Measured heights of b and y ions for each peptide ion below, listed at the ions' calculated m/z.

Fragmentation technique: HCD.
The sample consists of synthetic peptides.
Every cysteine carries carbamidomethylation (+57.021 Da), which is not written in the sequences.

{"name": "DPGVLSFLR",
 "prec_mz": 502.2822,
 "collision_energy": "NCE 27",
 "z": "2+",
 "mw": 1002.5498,
 "msms": [[175.119, 42, "y(1)"], [213.087, 196, "b(2)"], [270.108, 509, "b(3)"], [288.203, 23, "y(2)"], [318.197, 14, "y(5)^2"], [367.732, 2, "y(6)^2"], [369.177, 271, "b(4)"], [396.242, 2, "y(7)^2"], [435.271, 70, "y(3)"], [444.769, 311, "y(8)^2"], [482.261, 102, "b(5)"], [522.303, 400, "y(4)"], [569.293, 14, "b(6)"], [635.388, 1000, "y(5)"], [716.361, 3, "b(7)"], [734.456, 100, "y(6)"], [791.477, 289, "y(7)"], [829.445, 5, "b(8)"], [888.530, 3, "y(8)"]]}

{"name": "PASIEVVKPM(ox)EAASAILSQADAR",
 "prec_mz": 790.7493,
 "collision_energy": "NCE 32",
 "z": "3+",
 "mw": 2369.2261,
 "msms": [[169.097, 694, "b(2)"], [175.119, 129, "y(1)"], [181.095, 31, "y(3)^2"], [246.156, 738, "y(2)"], [256.129, 868, "b(3)"], [324.159, 17, "y(6)^2"], [361.183, 63, "y(3)"], [369.213, 204, "b(4)"], [432.220, 118, "y(4)"], [498.256, 399, "b(5)"], [560.279, 200, "y(5)"], [597.324, 356, "b(6)"], [634.831, 61, "b(12)^2"], [647.311, 938, "y(6)"], [670.350, 75, "b(13)^2"], [696.393, 304, "b(7)"], [713.866, 93, "b(14)^2"], [725.354, 22, "y(14)^2"], [749.385, 74, "b(15)^2"], [760.395, 1000, "y(7)"], [773.880, 306, "y(15)^2"], [805.927, 126, "b(16)^2"], [824.488, 40, "b(8)"], [837.928, 342, "y(16)^2"], [873.479, 449, "y(8)"], [887.462, 167, "y(17)^2"], [905.985, 24, "b(18)^2"], [936.996, 159, "y(18)^2"], [944.516, 267, "y(9)"], [970.014, 80, "b(19)^2"], [1001.517, 283, "y(19)^2"], [1031.548, 411, "y(10)"], [1058.059, 118, "y(20)^2"], [1101.575, 257, "y(21)^2"], [1102.585, 317, "y(11)"], [1137.094, 145, "y(22)^2"], [1173.622, 142, "y(12)"], [1302.665, 85, "y(13)"], [1339.693, 22, "b(13)"], [1449.700, 22, "y(14)"], [1497.762, 39, "b(15)"], [1546.753, 366, "y(15)"], [1610.846, 47, "b(16)"]]}

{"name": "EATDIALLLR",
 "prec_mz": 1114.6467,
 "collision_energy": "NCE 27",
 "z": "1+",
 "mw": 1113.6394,
 "msms": [[175.119, 264, "y(1)"], [288.203, 39, "y(2)"], [401.287, 29, "y(3)"], [530.246, 27, "b(5)"], [585.408, 58, "y(5)"], [601.283, 161, "b(6)"], [698.492, 1000, "y(6)"], [714.367, 171, "b(7)"], [827.451, 136, "b(8)"], [940.535, 36, "b(9)"], [985.604, 148, "y(9)"]]}

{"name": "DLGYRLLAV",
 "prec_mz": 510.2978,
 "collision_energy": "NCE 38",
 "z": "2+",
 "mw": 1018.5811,
 "msms": [[118.086, 236, "y(1)"], [189.123, 180, "y(2)"], [229.118, 117, "b(2)"], [286.140, 40, "b(3)"], [302.207, 5, "y(3)"], [449.203, 8, "b(4)"], [571.393, 66, "y(5)"], [605.304, 213, "b(5)"], [718.388, 151, "b(6)"], [734.456, 92, "y(6)"], [791.477, 1000, "y(7)"], [831.472, 144, "b(7)"], [902.509, 77, "b(8)"]]}

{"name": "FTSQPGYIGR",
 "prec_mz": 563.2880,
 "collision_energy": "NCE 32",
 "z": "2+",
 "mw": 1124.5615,
 "msms": [[175.119, 21, "y(1)"], [232.140, 40, "y(2)"], [249.123, 205, "b(2)"], [331.685, 110, "y(6)^2"], [336.155, 6, "b(3)"], [345.224, 40, "y(3)"], [395.714, 3, "y(7)^2"], [464.214, 18, "b(4)"], [508.288, 18, "y(4)"], [565.309, 67, "y(5)"], [662.362, 1000, "y(6)"], [790.421, 56, "y(7)"], [877.453, 300, "y(8)"], [978.500, 48, "y(9)"]]}

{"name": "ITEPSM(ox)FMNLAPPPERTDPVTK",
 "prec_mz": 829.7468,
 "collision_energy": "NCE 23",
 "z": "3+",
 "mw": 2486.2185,
 "msms": [[147.113, 39, "y(1)"], [215.139, 74, "b(2)"], [248.160, 39, "y(2)"], [344.182, 44, "b(3)"], [444.282, 174, "y(4)"], [570.306, 43, "y(10)^2"], [618.833, 658, "y(11)^2"], [654.351, 127, "y(12)^2"], [710.893, 38, "y(13)^2"], [767.915, 66, "y(14)^2"], [833.435, 90, "y(15)^2"], [906.969, 115, "y(16)^2"], [980.487, 42, "y(17)^2"], [1022.479, 87, "b(18)^2"], [1024.003, 71, "y(18)^2"], [1067.454, 35, "b(9)"], [1072.529, 1000, "y(19)^2"], [1137.051, 221, "y(20)^2"], [1187.574, 108, "y(21)^2"], [1236.658, 119, "y(11)"], [1251.575, 81, "b(11)"]]}

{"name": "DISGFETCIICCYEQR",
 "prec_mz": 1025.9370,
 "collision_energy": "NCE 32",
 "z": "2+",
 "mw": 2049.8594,
 "msms": [[175.119, 165, "y(1)"], [229.118, 202, "b(2)"], [303.178, 337, "y(2)"], [316.150, 56, "b(3)"], [373.172, 107, "b(4)"], [432.220, 188, "y(3)"], [520.240, 93, "b(5)"], [595.283, 155, "y(4)"], [649.283, 75, "b(6)"], [701.799, 20, "y(10)^2"], [750.330, 51, "b(7)"], [755.314, 293, "y(5)"], [910.361, 56, "b(8)"], [915.345, 1000, "y(6)"], [1023.445, 24, "b(9)"], [1028.429, 809, "y(7)"], [1141.513, 366, "y(8)"], [1301.544, 434, "y(9)"], [1402.591, 460, "y(10)"], [1531.634, 303, "y(11)"], [1678.702, 39, "y(12)"], [1735.724, 35, "y(13)"], [1822.756, 42, "y(14)"]]}

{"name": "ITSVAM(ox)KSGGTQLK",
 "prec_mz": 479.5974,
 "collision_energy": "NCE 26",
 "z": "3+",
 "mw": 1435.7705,
 "msms": [[147.113, 66, "y(1)"], [215.139, 199, "b(2)"], [260.197, 14, "y(2)"], [409.740, 10, "y(8)^2"], [483.258, 47, "y(9)^2"], [518.776, 263, "y(10)^2"], [568.311, 101, "y(11)^2"], [603.346, 77, "y(6)"], [611.827, 1000, "y(12)^2"], [662.350, 761, "y(13)^2"], [690.378, 112, "y(7)"], [818.473, 55, "y(8)"], [965.508, 16, "y(9)"], [1036.546, 33, "y(10)"]]}